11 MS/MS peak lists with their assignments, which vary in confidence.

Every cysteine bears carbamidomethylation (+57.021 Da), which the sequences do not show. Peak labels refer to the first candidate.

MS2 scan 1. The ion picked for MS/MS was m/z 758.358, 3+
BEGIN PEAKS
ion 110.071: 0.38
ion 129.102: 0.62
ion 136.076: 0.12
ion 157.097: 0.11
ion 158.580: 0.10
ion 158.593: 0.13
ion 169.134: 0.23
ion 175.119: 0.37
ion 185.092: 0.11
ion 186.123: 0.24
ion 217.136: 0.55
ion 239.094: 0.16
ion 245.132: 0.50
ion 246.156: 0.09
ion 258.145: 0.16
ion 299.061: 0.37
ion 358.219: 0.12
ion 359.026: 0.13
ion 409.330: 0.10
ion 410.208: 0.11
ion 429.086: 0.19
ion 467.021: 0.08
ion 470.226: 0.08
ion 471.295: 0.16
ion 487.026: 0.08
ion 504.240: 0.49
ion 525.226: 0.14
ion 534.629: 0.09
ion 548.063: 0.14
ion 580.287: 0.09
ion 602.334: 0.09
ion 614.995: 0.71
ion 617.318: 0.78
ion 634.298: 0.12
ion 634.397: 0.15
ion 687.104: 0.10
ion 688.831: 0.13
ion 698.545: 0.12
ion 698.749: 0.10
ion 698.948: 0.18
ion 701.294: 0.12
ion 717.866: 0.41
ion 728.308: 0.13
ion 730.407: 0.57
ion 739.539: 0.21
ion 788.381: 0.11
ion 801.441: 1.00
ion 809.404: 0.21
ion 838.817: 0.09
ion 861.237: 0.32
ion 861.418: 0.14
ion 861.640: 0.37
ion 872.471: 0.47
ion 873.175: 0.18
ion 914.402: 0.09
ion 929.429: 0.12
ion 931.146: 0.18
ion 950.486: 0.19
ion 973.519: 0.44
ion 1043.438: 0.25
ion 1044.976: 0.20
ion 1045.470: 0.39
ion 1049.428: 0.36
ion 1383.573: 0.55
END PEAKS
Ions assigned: y1 175.12, y2 246.16, y4 504.24, y5 617.32, y6 730.41, y7 801.44, y8 872.47, y9 973.52, b7 914.40, b8 1043.44, b11++ 701.29, b11-H2O 1383.57, b12-NH3++ 728.31
Call: RQQQEEDEQETAALLEEAR
Probability correct: 98%

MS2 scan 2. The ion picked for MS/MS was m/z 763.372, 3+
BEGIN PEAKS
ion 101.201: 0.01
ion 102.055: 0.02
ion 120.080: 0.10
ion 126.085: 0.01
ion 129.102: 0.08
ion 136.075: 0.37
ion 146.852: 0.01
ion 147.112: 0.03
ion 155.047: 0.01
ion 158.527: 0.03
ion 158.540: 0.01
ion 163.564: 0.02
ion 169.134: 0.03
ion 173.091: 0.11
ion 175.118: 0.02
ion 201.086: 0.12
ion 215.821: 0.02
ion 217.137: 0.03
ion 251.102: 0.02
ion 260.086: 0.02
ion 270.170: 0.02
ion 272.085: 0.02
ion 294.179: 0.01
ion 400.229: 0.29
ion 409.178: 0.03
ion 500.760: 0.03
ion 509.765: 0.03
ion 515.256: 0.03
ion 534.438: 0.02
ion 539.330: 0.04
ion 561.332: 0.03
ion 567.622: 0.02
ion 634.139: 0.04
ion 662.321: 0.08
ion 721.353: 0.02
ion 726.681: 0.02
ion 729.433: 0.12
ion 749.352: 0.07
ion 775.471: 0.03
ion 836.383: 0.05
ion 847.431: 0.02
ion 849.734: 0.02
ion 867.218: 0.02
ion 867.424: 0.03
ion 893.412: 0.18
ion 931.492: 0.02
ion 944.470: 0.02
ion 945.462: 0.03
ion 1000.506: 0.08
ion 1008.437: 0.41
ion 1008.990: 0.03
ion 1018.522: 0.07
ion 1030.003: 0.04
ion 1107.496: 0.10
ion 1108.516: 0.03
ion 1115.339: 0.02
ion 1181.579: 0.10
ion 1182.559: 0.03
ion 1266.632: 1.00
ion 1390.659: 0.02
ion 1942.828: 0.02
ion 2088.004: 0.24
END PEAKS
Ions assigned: y1 175.12, y3 400.23, y4 515.26, y5 662.32, y6 749.35, y7 836.38, y8 893.41, y9 1008.44, y10 1107.50, b7 729.43, b9 931.49, b10 1018.52, b10++ 509.77, b11 1181.58, b10-H2O 1000.51, b10-H2O++ 500.76, int SY 251.10, int DGS 260.09, Imm-F 120.08, Imm-Y 136.08
Call: LRAAFGISDSYVDGSSFDPQR
Probability correct: 99%

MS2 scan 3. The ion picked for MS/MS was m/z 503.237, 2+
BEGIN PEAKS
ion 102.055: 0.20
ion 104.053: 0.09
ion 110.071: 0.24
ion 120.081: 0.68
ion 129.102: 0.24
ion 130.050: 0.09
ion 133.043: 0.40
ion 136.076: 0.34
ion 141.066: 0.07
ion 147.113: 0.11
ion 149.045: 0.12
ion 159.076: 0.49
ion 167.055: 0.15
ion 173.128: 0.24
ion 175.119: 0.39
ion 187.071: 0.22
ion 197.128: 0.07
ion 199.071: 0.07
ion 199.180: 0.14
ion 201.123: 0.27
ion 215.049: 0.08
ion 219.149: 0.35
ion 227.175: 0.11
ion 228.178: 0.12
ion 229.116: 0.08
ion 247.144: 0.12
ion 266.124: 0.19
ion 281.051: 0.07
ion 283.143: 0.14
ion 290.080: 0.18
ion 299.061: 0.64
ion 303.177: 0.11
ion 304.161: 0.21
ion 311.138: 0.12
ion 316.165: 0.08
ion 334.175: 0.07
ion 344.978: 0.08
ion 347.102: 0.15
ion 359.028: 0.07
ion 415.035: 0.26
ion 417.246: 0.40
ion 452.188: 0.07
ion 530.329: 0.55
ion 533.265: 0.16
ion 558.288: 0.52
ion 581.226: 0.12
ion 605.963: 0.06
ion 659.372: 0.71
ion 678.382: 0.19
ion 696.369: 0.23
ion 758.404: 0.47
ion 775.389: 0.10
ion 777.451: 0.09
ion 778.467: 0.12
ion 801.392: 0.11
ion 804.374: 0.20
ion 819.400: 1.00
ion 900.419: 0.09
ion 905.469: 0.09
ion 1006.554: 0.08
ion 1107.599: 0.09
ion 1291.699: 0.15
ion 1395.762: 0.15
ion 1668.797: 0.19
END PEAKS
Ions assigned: y1 175.12, y2 304.16, y3 417.25, y4 530.33, y5 659.37, y6 819.40, b2 187.07, b3 347.10, y6-H2O 801.39, a2 159.08, Imm-E 102.06, Imm-C(cam) 133.04
Call: DACELIER
Probability correct: 99%

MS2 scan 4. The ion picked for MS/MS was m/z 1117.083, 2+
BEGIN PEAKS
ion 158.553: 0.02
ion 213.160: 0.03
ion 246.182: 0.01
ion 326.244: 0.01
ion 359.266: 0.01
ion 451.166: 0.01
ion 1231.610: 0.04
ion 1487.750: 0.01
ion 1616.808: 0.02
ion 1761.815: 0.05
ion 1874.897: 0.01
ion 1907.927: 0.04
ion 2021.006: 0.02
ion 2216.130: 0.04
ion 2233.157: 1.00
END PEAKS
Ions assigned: y2 246.18, y3 359.27, y11 1231.61, y13 1487.75, y14 1616.81, y16 1907.93, y17 2021.01, b2 213.16, b3 326.24, b15 1761.82, b16 1874.90, precursor 2233.16
Call: VIIYQEKQGEEEDAEIIVK
Probability correct: 90%

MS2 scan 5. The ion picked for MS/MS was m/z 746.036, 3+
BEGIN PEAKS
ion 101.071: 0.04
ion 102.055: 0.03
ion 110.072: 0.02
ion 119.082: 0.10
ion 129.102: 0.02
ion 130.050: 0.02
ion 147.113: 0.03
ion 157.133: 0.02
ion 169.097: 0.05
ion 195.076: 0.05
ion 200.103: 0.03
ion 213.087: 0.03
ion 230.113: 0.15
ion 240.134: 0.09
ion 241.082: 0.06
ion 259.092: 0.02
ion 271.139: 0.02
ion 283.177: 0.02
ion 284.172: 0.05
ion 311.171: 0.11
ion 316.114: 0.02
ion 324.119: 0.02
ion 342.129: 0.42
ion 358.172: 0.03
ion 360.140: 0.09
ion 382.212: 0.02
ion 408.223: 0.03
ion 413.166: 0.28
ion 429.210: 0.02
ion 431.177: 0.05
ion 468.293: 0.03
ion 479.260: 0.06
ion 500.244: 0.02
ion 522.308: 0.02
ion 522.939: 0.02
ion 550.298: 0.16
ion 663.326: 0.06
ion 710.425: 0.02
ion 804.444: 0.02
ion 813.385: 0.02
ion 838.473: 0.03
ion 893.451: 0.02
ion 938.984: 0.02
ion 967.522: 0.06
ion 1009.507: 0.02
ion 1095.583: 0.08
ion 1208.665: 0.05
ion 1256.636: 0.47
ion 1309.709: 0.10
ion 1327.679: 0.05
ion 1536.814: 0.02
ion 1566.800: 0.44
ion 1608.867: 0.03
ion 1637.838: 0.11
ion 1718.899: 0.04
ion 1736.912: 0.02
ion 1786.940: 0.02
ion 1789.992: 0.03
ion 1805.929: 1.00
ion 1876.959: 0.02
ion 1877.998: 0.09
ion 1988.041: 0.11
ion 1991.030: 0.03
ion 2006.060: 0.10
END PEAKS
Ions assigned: y14 1805.93, b2 200.10, b3 271.14, b4 431.18, b9 1009.51, b4-H2O 413.17, a1 101.07, Imm-H 110.07
Call: QAACIIQSHWRWHASQTR
Probability correct: 60%

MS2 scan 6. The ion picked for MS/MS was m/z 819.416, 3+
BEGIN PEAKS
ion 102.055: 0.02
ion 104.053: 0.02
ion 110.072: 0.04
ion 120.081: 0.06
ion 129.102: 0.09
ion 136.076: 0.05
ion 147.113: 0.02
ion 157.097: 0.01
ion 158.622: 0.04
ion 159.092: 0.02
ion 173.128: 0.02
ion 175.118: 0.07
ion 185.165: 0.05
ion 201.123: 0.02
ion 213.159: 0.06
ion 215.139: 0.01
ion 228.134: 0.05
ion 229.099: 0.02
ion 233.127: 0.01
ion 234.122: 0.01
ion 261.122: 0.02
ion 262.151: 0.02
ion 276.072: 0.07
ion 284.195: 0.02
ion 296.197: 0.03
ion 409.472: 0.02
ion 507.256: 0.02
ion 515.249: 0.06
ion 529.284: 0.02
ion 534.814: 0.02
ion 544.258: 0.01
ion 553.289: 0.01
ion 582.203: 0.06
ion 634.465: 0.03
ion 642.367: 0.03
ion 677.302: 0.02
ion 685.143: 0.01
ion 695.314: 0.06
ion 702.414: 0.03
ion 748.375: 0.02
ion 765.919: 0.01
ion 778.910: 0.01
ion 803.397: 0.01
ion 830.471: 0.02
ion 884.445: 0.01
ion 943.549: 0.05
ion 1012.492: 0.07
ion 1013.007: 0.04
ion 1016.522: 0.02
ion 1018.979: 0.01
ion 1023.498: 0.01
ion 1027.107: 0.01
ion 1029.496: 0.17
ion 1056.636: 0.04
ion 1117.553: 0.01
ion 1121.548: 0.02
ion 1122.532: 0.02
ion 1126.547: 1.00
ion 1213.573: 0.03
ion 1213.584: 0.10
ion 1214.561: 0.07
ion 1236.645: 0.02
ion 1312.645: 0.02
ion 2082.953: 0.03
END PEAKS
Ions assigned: y1 175.12, y2 262.15, y7 803.40, y9 1029.50, y9++ 515.25, y10 1126.55, y11 1213.58, y12 1312.65, b2 228.13, b5 529.28, b6 642.37, int IS-CO 173.13, int LV-CO 185.17, int IS 201.12, int LV 213.16, int TL 215.14, Imm-E 102.06, Imm-M 104.05
Call: INVAMICQTLVSPPEGNQEISR
Probability correct: 90%

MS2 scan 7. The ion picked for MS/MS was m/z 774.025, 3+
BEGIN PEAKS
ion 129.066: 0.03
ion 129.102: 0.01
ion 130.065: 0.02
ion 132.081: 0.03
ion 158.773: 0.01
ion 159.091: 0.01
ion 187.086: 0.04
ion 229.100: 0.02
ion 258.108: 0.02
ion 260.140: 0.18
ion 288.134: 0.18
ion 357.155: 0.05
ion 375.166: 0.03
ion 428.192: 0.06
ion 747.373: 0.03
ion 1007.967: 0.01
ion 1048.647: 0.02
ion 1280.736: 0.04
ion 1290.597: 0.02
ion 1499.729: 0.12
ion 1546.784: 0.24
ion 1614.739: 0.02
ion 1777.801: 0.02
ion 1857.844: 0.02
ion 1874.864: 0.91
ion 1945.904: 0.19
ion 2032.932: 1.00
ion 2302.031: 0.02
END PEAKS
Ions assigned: y7 747.37, y14 1499.73, y15 1614.74, y16 1777.80, y17 1874.86, y18 1945.90, y19 2032.93, b2 288.13, b3 375.17, y17-NH3 1857.84, y19-H2O++ 1007.97, b3-H2O 357.16, b4-H2O 428.19, a2 260.14, Imm-W 159.09
Call: TWSAPYDGERPSPEPSPFGSR
Probability correct: 90%

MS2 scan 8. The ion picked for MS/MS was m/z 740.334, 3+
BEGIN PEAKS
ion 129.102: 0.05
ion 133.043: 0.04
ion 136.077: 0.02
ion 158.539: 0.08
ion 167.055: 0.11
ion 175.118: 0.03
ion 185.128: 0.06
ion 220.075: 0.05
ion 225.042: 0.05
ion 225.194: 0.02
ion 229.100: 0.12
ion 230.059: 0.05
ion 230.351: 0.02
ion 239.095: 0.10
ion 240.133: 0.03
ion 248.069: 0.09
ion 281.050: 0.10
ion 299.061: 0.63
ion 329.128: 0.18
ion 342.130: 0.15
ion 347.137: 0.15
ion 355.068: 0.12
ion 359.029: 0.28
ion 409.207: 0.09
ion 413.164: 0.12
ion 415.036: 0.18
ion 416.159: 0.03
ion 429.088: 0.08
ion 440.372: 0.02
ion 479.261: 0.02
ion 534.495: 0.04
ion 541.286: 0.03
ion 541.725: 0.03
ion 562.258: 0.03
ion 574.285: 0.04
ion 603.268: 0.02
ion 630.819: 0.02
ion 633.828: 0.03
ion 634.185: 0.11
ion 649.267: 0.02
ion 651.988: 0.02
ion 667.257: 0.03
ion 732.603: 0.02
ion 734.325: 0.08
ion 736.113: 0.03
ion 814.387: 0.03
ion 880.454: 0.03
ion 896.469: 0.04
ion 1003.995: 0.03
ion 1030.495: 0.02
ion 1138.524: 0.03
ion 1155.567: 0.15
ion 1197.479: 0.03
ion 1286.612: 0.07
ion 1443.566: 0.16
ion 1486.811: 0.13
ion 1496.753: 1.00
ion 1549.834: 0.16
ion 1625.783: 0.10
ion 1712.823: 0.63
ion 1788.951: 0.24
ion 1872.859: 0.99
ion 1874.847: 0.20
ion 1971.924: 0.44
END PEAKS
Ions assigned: y1 175.12, y10 1155.57, y11 1286.61, y13 1496.75, y14 1625.78, y15 1712.82, y16 1872.86, y17 1971.92, b2 248.07, b3 347.14, b2-H2O 230.06, b3-H2O 329.13, a1 133.04, a2 220.08, precursor-H2O+++ 734.33, int MP 229.10
Call: CSVCSEPIMPEPGRDETVR
Probability correct: 90%

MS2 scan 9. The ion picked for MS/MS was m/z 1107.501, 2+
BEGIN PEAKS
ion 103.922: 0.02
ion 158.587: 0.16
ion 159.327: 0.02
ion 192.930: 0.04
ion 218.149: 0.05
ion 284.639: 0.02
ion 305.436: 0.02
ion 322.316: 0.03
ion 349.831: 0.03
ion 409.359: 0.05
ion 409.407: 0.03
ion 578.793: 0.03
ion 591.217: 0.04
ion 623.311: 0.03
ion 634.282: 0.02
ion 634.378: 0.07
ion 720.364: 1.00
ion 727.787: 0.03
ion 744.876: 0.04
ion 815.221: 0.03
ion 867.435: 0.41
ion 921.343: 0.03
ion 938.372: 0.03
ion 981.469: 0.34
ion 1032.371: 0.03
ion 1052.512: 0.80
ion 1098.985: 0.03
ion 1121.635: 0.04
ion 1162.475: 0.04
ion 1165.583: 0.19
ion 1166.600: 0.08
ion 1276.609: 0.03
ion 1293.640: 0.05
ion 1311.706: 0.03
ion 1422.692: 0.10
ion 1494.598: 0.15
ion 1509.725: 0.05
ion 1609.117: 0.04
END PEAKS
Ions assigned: y2 218.15, y6 623.31, y7 720.36, y8 867.44, y9 981.47, y10 1052.51, y11 1165.58, y12 1293.64, y13 1422.69, y14 1509.73, b6 591.22, b9 921.34, b11 1162.48, b14 1494.60, y12-NH3 1276.61, b10-NH3 1032.37, precursor-NH3++ 1098.99
Call: TDTGSENSEQIANFPSGNFAK
Probability correct: 99%

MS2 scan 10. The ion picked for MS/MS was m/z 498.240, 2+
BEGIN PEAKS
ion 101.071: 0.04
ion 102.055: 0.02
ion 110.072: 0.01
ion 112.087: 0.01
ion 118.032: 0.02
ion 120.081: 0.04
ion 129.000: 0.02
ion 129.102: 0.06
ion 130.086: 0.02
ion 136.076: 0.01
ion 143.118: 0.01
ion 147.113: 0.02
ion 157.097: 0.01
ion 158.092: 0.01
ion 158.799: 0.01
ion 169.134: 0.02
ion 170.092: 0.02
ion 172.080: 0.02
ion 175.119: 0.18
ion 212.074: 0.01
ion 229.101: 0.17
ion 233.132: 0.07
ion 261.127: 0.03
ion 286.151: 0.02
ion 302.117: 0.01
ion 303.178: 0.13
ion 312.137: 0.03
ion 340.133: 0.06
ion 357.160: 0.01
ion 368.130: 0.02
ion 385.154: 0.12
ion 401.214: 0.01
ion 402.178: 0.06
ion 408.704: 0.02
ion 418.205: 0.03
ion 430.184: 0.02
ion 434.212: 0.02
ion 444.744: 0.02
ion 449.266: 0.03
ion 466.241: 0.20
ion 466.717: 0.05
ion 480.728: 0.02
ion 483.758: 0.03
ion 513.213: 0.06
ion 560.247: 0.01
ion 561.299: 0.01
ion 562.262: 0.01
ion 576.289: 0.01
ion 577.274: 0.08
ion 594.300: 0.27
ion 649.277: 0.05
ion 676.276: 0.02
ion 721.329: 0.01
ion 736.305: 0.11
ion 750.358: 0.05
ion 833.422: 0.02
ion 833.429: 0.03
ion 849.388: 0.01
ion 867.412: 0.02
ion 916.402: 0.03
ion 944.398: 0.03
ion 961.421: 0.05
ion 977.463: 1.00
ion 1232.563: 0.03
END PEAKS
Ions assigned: y1 175.12, y2 303.18, y3 466.24, y4 594.30, y6 867.41, y6++ 434.21, b3 402.18, y1-NH3 158.09, y2-NH3 286.15, y4-H2O 576.29, y4-NH3 577.27, b3-NH3 385.15, b4-NH3 513.21, b5-NH3 676.28, a1 101.07, Imm-R-NH3 112.09, Imm-Y 136.08
Call: QLCQYQR
Probability correct: 99%

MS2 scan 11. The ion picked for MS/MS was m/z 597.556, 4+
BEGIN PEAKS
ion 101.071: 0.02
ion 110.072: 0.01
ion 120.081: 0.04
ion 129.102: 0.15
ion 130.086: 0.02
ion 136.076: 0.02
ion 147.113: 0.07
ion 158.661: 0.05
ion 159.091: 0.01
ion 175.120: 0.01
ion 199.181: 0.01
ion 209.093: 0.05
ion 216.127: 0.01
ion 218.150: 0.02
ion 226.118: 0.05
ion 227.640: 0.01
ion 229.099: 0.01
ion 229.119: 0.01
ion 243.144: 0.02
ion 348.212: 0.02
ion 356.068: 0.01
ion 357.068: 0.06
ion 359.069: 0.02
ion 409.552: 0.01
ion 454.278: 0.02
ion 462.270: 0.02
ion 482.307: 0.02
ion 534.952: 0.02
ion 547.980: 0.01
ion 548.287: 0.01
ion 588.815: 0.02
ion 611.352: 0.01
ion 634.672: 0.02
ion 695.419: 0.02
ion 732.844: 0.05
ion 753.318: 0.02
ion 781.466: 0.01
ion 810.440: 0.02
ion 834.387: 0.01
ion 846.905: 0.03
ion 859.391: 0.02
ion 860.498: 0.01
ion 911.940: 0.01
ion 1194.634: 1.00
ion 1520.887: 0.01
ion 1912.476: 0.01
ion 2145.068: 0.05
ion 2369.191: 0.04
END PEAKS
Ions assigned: y1 147.11, y2 218.15, y4 454.28, y4++ 227.64, y6 695.42, y6++ 348.21, y7 810.44, y8++ 462.27, y14+++ 547.98, y18 2145.07, b2 243.14, b7 859.39, b12++ 732.84, b14++ 846.91, y1-H2O 129.10, y1-NH3 130.09, b2-NH3 226.12, Imm-Q 101.07, Imm-H 110.07, Imm-F 120.08
Call: NKLDCDINKFTDLDLQHVAK
Probability correct: 90%

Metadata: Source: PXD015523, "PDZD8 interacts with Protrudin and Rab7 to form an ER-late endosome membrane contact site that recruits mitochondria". This sample is of Homo sapiens origin. The protease here was trypsin. Instrument | Q Exactive Plus. Note that fragments of known charge are reported as if singly charged.